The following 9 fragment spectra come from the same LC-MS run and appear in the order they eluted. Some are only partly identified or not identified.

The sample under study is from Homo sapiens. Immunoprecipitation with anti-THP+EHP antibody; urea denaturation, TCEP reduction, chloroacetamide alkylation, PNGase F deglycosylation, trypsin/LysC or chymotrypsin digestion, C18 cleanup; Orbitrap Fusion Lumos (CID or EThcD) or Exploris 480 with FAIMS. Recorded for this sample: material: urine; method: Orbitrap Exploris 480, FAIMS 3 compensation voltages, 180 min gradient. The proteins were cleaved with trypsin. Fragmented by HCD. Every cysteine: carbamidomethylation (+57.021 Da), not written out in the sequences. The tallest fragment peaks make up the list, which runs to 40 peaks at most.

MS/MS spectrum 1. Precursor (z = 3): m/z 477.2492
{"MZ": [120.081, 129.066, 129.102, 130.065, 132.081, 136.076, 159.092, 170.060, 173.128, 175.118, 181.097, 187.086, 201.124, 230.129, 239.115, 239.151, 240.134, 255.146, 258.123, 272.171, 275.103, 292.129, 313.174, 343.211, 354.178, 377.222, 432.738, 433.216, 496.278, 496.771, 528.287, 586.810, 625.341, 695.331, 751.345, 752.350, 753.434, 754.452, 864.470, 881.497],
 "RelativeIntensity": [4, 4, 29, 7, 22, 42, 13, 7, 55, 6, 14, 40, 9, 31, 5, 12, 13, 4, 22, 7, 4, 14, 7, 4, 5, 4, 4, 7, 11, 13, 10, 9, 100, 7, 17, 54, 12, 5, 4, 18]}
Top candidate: AWYQQKPGQAPR
Est. probability: 99%
Peak labels:
  136.076 imm(Y)
  159.092 imm(W)
  175.118 y1
  230.129 a2
  255.146 y2-NH3
  258.123 b2
  272.171 y2
  292.129 internal YQ
  313.174 y6^2+
  343.211 y3
  354.178 internal PGQA
  377.222 y7^2+
  432.738 y8-NH3^2+
  496.771 y9-NH3^2+
  528.287 y5
  586.810 y10^2+
  625.341 y6
  753.434 y7
  864.470 y8-NH3
  881.497 y8

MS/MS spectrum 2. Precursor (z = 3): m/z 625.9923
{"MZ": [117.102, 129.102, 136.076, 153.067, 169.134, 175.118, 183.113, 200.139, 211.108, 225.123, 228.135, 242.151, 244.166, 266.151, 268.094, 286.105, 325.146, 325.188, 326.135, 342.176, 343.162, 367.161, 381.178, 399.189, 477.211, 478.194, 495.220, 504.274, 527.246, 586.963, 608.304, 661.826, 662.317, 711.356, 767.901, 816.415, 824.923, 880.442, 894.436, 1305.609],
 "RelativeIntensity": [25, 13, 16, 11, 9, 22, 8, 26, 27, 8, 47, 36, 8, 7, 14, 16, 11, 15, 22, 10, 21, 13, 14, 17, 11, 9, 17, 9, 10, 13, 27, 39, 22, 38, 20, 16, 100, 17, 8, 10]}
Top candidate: VQNLVNNGYVRDETVR
Est. probability: 90%
Peak labels:
  136.076 imm(Y)
  175.118 y1
  200.139 a2
  211.108 b2-NH3
  228.135 b2
  325.146 b3-NH3
  342.176 b3
  504.274 y4
  661.826 y11^2+
  711.356 y12^2+
  767.901 y13^2+
  816.415 y14-NH3^2+
  824.923 y14^2+
  880.442 y15-NH3^2+
  1305.609 y11-NH3

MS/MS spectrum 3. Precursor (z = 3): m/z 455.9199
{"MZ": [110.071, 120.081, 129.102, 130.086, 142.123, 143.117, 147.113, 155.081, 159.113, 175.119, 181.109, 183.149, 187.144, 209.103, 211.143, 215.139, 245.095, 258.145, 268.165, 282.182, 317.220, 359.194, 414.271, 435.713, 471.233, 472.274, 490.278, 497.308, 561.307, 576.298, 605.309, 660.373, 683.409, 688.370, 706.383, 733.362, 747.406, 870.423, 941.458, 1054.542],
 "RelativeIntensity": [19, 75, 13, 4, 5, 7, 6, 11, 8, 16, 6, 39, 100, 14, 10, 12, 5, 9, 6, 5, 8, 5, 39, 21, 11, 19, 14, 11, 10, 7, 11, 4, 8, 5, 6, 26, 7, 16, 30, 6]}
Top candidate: KETLFSVM(ox)PGLK
Est. probability: 98%
Peak labels:
  120.081 imm(F)
  129.102 y1-H2O
  130.086 y1-NH3
  147.113 y1
  159.113 y3^2+
  258.145 b2
  268.165 internal PGL
  317.220 y3
  359.194 b3
  414.271 y4
  472.274 b4
  497.308 y5-CH4SO
  561.307 y5
  660.373 y6
  683.409 y7-CH4SO
  688.370 b6-H2O
  706.383 b6
  747.406 y7

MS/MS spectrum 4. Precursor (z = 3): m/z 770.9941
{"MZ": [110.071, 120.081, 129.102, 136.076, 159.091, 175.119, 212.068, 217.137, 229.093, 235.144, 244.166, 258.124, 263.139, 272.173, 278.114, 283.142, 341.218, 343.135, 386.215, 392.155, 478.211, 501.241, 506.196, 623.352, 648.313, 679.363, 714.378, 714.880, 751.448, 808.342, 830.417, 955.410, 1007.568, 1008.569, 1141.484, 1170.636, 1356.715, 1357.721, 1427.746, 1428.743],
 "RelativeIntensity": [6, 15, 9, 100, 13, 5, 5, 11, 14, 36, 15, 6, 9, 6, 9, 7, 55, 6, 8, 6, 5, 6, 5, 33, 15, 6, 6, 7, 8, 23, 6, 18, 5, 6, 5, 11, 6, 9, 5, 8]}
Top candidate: MLAQHCVDAN(deam)NTFCFDNPR
Est. probability: 70%
Also possible: MLAQ(deam)HCVDANNTFCFDNPR - 10%; MLAQHCVDANN(deam)TFCFDNPR - 5%
Peak labels for the first candidate:
  110.071 imm(H)
  120.081 imm(F)
  175.119 y1
  217.137 a2
  272.173 y2
  386.215 y3
  478.211 b8^2+
  501.241 y4
  648.313 y5
  808.342 y6
  955.410 b8
  1141.484 b10

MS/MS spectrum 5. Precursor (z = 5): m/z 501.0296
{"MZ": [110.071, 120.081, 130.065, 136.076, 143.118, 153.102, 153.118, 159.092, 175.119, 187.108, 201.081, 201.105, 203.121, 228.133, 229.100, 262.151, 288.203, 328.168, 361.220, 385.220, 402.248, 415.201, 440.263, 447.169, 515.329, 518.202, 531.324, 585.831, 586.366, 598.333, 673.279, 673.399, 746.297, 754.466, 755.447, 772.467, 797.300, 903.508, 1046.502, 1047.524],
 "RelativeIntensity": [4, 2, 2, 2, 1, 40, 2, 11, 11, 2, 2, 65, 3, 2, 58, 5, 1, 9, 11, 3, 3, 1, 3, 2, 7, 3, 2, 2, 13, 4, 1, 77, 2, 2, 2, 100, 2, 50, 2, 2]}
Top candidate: CNTAAPMWLN(deam)GTHPSSDEGIVSR
Est. probability: 90%
Peak labels:
  110.071 imm(H)
  159.092 imm(W)
  175.119 y1
  262.151 y2
  361.220 y3
  447.169 b4
  518.202 b5
  531.324 y5
  746.297 b7
  1046.502 y10

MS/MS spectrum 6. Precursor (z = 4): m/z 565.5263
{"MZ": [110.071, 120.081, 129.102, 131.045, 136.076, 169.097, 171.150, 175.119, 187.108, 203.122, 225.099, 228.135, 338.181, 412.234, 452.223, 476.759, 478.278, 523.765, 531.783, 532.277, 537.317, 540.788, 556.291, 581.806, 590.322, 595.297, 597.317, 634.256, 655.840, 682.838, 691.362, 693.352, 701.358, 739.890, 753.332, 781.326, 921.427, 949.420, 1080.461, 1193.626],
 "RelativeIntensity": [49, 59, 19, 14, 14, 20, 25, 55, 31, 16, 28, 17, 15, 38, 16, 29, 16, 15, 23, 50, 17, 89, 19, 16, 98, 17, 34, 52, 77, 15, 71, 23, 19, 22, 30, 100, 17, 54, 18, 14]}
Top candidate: (carb)-DGFRDFPAMVQELHQGGRR
Est. probability: 55%
Peak labels:
  110.071 imm(H)
  120.081 imm(F)
  131.045 a1
  169.097 internal PA
  175.119 y1
  228.135 internal VQ
  412.234 y7^2+
  476.759 y8^2+
  531.783 y9-H2O^2+
  532.277 y9-NH3^2+
  540.788 y9^2+
  556.291 y5-NH3
  581.806 y10-NH3^2+
  590.322 y10^2+
  634.256 b5
  655.840 y11^2+
  691.362 y12^2+
  693.352 y6-NH3
  739.890 y13^2+
  753.332 a6
  781.326 b6
  921.427 a8
  949.420 b8
  1080.461 b9

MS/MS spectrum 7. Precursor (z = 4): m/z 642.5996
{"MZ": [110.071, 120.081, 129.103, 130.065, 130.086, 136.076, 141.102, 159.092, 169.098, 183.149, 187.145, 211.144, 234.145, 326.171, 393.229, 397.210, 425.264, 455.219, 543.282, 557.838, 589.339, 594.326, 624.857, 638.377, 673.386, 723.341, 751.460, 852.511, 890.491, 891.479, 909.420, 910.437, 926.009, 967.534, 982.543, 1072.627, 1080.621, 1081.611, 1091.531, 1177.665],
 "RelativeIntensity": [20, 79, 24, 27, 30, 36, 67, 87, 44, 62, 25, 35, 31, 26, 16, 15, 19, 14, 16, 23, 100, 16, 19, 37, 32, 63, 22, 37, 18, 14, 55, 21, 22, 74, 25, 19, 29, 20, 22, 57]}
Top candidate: AIHSEGQWVTLPAPLDTINVHLR
Est. probability: 99%
Peak labels:
  110.071 imm(H)
  141.102 internal PA-CO
  159.092 imm(W)
  169.098 internal PA
  183.149 internal LP-CO
  211.144 internal LP
  326.171 internal PLD
  393.229 y10^3+
  397.210 internal APLD
  425.264 y3
  455.219 b8^2+
  589.339 y10^2+
  624.857 y11^2+
  638.377 y5
  673.386 y12^2+
  723.341 b7
  751.460 y6
  852.511 y7
  909.420 b8
  967.534 y8
  1080.621 y9
  1091.531 b10-H2O
  1177.665 y10

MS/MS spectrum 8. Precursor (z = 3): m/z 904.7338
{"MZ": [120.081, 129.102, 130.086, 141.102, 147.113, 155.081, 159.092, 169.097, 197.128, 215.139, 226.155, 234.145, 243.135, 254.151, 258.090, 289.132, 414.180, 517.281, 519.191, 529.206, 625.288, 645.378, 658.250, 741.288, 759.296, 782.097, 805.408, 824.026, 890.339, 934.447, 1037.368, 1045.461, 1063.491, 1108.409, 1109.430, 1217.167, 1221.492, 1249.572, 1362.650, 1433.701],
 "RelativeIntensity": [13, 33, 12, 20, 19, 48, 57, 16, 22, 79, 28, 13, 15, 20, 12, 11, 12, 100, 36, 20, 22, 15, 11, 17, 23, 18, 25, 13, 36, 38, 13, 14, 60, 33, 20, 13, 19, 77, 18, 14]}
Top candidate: ELPGVCN(deam)ETMM(ox)ALWEECKPCLK
Est. probability: 85%
Peak labels:
  129.102 y1-H2O
  130.086 y1-NH3
  147.113 y1
  155.081 internal PG
  159.092 imm(W)
  215.139 a2
  226.155 internal KP
  243.135 b2
  254.151 internal PGV
  258.090 internal PC
  289.132 internal CK
  414.180 internal PGVC
  517.281 y4
  529.206 internal PGVCN(deam)
  625.288 y9^2+
  645.378 y5
  658.250 internal PGVCN(deam)E
  805.408 y6
  824.026 y20^3+
  934.447 y7
  1063.491 y8
  1249.572 y9
  1362.650 y10
  1433.701 y11

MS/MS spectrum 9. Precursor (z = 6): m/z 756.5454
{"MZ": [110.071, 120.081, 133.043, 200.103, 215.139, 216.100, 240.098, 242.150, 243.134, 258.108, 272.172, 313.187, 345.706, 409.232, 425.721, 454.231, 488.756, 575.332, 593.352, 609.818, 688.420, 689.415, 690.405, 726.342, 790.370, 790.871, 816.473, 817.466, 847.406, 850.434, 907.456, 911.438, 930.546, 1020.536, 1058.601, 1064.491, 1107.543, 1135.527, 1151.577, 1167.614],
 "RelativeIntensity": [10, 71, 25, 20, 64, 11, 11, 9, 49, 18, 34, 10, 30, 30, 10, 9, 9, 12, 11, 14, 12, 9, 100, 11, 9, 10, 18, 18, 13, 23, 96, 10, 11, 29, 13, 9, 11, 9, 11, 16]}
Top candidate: LEPVHLQLQCMSQEQLAQVAAN(deam)ATKEFTEAFLGCPAIHPR
Est. probability: 70%
Also possible: LEPVHLQLQCMSQEQLAQVAANATKEFTEAFLGCPAIHPR at M+1 - 5%; LEPVHLQLQCMSQEQLAQ(deam)VAANATKEFTEAFLGCPAIHPR - 5%
Peak labels for the first candidate:
  110.071 imm(H)
  120.081 imm(F)
  133.043 imm(C(cam))
  200.103 internal AQ
  215.139 a2
  216.100 internal SQ
  240.098 internal QE-H2O
  242.150 internal LQ
  243.134 b2
  258.108 internal QE
  272.172 y2
  313.187 internal QLA
  345.706 y6^2+
  409.232 y3
  425.721 y7^2+
  454.231 y8^2+
  575.332 internal PVHLQ
  593.352 y5
  609.818 b10^2+
  690.405 y6
  847.406 b14^2+
  850.434 y7
  907.456 y8
  911.438 b15^2+
  930.546 b8
  1020.536 y9
  1058.601 b9
  1107.543 y20-NH3^2+
  1151.577 y21^2+
  1167.614 y10